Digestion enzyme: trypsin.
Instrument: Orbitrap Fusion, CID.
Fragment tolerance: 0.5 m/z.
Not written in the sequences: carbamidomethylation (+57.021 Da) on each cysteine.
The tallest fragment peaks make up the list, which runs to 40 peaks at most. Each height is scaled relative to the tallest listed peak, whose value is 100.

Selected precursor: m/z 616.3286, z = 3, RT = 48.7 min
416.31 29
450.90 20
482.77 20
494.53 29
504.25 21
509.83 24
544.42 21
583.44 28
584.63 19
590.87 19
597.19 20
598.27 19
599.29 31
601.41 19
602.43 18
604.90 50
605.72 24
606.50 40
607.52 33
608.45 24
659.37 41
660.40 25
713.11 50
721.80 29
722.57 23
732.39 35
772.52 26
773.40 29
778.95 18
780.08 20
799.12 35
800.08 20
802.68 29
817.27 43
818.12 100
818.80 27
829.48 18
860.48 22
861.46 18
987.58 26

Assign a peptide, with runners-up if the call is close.
SRMEDLQSQLDKLQR (99%)

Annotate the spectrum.
416.31,y3
544.42,y4
659.37,y5
772.52,y6
450.90,y7(2+)
987.58,y8
494.53,y8(2+)
802.68,y13(2+)
504.25,b4
732.39,b6
860.48,b7

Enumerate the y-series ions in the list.
y3, y4, y5, y6, y7, y8 and y13.

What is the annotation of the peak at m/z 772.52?
That peak, m/z 772.52, is y6: the last 6 residues (LDKLQR), charge 1+.